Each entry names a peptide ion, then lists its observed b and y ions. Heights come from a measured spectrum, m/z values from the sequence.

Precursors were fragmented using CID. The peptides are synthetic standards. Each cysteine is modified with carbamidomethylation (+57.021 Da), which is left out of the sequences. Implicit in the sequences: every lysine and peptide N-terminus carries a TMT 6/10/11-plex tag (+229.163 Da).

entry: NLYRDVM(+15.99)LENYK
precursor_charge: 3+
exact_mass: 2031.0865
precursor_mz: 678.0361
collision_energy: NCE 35
mz_values: [782.425, 690.363, 653.382, 539.339, 446.248, 376.276]
intensity_values: [25, 50, 50, 25, 100, 25]
ion: ["y_4", "b_9(2+)", "y_3", "y_2", "b_5(2+)", "y_1"]

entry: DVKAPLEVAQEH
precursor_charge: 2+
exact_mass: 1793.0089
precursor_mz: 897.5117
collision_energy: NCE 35
mz_values: [1638.947, 1509.904, 1449.826, 1381.846, 1350.758, 1310.808, 1211.740, 1082.697, 993.500, 969.613, 922.463, 872.561, 825.410, 819.977, 801.523, 755.456, 725.417, 712.326, 691.426, 675.883, 655.908, 606.374, 583.283, 541.852, 484.215, 444.266, 413.178, 345.197, 285.119]
intensity_values: [16, 9, 7, 16, 3, 16, 21, 8, 7, 1, 9, 25, 2, 100, 18, 50, 12, 3, 31, 1, 26, 36, 6, 7, 8, 3, 2, 9, 2]
ion: ["b_11", "b_10", "y_11", "b_9", "y_10", "b_8", "b_7", "b_6", "y_9", "b_5", "y_8", "b_4", "y_7", "b_11(2+)", "b_3", "b_10(2+)", "y_11(2+)", "y_6", "b_9(2+)", "y_10(2+)", "b_8(2+)", "b_7(2+)", "y_5", "b_6(2+)", "y_4", "b_2", "y_3", "b_1", "y_2"]

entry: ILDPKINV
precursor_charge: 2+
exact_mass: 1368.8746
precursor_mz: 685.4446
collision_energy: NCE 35
mz_values: [1027.635, 914.551, 799.524, 702.471, 668.418, 626.905, 571.365, 569.884, 513.342, 457.779, 456.338, 343.254]
intensity_values: [10, 7, 98, 1, 1, 11, 100, 10, 8, 1, 8, 10]
ion: ["y_7", "y_6", "y_5", "y_4", "b_4", "b_7(2+)", "b_3", "b_6(2+)", "b_5(2+)", "y_6(2+)", "b_2", "b_1"]

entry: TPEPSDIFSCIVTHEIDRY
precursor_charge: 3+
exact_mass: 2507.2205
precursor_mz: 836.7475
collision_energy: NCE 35
mz_values: [1676.840, 1575.793, 1539.726, 1476.724, 1392.658, 1363.640, 1305.626, 1203.609, 1164.081, 1145.595, 1116.578, 1089.512, 1086.030, 1040.986, 1032.511, 1028.517, 976.465, 971.975, 969.509, 933.442, 907.453, 884.422, 856.425, 826.909, 770.367, 741.398, 696.832, 695.336, 654.366, 653.316, 573.301, 566.293, 557.313, 516.759, 467.225, 453.209, 428.271, 416.701, 338.182, 331.218]
intensity_values: [6, 8, 10, 8, 20, 10, 14, 10, 2, 22, 22, 61, 88, 2, 73, 18, 41, 29, 67, 88, 8, 4, 100, 6, 27, 8, 31, 47, 75, 10, 8, 31, 59, 6, 10, 8, 6, 8, 33, 16]
ion: ["b_13", "b_12", "y_12", "b_11", "y_11", "b_10", "y_10", "b_9", "b_18(2+)", "y_9", "b_8", "y_18(2+)", "b_17(2+)", "y_17(2+)", "y_8", "b_16(2+)", "y_16(2+)", "b_15(2+)", "b_7", "y_7", "b_14(2+)", "y_14(2+)", "b_6", "y_13(2+)", "y_12(2+)", "b_5", "y_11(2+)", "y_5", "b_4", "y_10(2+)", "y_9(2+)", "y_4", "b_3", "y_8(2+)", "y_7(2+)", "y_3", "b_2", "y_6(2+)", "y_2", "b_1"]

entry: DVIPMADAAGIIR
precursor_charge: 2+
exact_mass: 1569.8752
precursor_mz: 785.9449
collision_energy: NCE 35
mz_values: [1396.771, 1283.687, 1226.693, 1170.603, 1127.624, 1113.581, 1042.544, 1014.540, 971.507, 917.487, 856.480, 715.410, 654.402, 600.383, 557.350, 529.346, 459.247, 458.309, 444.266, 345.197]
intensity_values: [5, 3, 15, 4, 17, 24, 2, 100, 39, 4, 3, 3, 7, 69, 75, 11, 9, 22, 47, 62]
ion: ["b_12", "b_11", "y_12", "b_10", "y_11", "b_9", "b_8", "y_10", "b_7", "y_9", "b_6", "y_7", "b_4", "y_6", "b_3", "y_5", "y_9(2+)", "y_4", "b_2", "b_1"]

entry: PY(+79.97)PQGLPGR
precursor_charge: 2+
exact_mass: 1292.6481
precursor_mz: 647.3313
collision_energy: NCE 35
mz_values: [1119.544, 1062.522, 967.440, 965.469, 852.385, 795.364, 724.410, 627.357, 570.253, 499.299, 442.277, 329.193, 232.140]
intensity_values: [12, 1, 5, 100, 15, 16, 22, 2, 25, 16, 12, 61, 2]
ion: ["b_8", "b_7", "y_8", "b_6", "b_5", "b_4", "y_7", "y_6", "b_2", "y_5", "y_4", "y_3", "y_2"]